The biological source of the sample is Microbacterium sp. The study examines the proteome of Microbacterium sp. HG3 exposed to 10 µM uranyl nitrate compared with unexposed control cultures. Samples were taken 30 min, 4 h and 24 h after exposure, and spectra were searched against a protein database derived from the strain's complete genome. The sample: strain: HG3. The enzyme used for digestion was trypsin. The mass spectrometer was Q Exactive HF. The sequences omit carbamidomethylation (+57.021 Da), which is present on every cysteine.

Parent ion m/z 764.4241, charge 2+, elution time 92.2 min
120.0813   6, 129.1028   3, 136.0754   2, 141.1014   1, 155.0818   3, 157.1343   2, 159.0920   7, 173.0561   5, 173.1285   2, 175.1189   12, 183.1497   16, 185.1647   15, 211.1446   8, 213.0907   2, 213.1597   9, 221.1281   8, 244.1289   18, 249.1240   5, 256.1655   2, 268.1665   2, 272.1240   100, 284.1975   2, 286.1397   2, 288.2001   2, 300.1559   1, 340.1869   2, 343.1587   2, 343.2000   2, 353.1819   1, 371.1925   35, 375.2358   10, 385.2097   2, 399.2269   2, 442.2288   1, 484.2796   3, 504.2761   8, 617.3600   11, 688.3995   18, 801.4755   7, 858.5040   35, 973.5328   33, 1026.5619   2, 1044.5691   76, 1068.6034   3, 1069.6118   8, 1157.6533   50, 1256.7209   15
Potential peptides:
#1 DGVVLADGLAIESLR | low
#2 DGVVIADGLAIESLR | low
Fragment annotation, assuming the first: [(173.06, "b2"), (175.12, "y1"), (185.16, "internal VL-CO"), (213.16, "internal VL"), (244.13, "a3"), (256.17, "internal GVV"), (272.12, "b3"), (284.20, "internal VLA"), (286.14, "internal DGL"), (288.20, "y2"), (300.16, "internal LAD"), (343.20, "a4"), (353.18, "b4-H2O"), (371.19, "b4"), (375.24, "y3"), (399.23, "internal VLAD"), (484.28, "b5"), (504.28, "y4"), (617.36, "y5"), (688.40, "y6"), (801.48, "y7"), (858.50, "y8"), (973.53, "y9"), (1026.56, "y10-H2O"), (1044.57, "y10"), (1157.65, "y11"), (1256.72, "y12")]